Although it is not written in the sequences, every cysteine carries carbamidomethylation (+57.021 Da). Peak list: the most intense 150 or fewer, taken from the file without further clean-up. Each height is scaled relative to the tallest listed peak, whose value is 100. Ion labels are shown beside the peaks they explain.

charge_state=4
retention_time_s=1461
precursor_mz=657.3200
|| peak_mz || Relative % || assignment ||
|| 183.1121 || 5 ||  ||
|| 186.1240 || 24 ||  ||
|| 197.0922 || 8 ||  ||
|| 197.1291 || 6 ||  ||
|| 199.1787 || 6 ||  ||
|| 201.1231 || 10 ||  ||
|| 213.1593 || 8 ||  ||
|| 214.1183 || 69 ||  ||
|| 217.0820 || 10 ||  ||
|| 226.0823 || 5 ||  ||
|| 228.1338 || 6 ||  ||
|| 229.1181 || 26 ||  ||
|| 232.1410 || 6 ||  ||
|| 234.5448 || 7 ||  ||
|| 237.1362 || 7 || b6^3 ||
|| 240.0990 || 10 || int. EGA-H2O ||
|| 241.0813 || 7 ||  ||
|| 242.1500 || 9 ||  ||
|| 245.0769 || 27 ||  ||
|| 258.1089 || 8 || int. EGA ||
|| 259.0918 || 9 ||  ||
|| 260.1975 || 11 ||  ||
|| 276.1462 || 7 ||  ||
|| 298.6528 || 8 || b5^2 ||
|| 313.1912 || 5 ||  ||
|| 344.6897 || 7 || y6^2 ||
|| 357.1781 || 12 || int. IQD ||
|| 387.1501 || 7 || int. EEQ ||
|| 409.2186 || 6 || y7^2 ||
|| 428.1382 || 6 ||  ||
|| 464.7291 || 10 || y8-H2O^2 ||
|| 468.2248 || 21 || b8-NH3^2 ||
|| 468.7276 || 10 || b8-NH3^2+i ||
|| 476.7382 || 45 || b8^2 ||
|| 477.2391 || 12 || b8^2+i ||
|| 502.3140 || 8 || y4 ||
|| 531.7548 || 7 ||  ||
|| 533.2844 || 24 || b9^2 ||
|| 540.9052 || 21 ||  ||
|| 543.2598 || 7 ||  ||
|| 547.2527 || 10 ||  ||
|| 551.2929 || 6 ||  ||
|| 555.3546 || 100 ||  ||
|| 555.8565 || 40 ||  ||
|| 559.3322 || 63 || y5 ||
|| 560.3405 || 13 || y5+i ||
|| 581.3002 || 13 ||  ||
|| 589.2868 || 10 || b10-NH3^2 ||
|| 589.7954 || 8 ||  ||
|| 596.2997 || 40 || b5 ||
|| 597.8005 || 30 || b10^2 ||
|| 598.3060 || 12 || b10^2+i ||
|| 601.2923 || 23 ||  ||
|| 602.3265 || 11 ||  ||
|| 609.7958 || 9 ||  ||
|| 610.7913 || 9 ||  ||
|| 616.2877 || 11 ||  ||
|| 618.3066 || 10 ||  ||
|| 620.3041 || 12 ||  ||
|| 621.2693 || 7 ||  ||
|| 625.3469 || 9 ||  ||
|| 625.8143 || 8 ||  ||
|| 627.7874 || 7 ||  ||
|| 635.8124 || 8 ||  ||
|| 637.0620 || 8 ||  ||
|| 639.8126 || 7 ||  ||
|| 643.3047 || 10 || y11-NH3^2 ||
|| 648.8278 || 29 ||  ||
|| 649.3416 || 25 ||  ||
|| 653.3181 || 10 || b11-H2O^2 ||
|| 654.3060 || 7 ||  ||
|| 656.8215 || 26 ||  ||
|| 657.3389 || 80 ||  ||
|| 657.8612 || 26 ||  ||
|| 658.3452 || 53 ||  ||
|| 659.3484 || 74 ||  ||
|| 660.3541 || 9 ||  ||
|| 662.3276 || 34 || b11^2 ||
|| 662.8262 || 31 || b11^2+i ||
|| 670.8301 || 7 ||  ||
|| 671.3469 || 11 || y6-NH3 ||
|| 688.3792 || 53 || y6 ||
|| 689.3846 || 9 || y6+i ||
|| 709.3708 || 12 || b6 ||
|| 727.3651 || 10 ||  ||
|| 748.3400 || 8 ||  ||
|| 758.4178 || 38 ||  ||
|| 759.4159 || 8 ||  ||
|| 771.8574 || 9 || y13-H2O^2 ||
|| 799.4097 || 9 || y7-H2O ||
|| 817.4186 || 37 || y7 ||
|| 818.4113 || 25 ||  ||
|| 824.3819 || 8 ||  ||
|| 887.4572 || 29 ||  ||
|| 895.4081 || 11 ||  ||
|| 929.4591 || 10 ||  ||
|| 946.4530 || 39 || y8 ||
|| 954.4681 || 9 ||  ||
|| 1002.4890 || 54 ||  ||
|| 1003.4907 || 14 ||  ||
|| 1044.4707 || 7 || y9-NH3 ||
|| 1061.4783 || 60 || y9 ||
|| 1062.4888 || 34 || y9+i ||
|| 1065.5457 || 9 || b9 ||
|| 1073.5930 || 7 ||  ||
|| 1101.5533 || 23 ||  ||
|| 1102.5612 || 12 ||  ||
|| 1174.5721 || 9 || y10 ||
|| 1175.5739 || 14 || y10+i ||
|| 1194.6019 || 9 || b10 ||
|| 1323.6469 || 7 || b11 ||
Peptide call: KMQAHIQDLEEQLDEEEGARQK at M+1 (confidence 90%)
Monoisotopic mass: 2624.2500 Da
Bonds covered: 13 of 21
Source protein: Myosin-10 (MYH10, P35580)
Measured neutral mass: 2625.251 Da (M+1 peak)

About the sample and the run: The analysed material came from Homo sapiens. Conditions of this sample: material: lung tissue; clinical group: adjacent non-tumor lung; method: label-free LC-MS/MS, Q Exactive, basic reversed-phase fractionation; fraction: bRPLC fraction 01. Proteins were digested with trypsin. Fragmentation mode: HCD.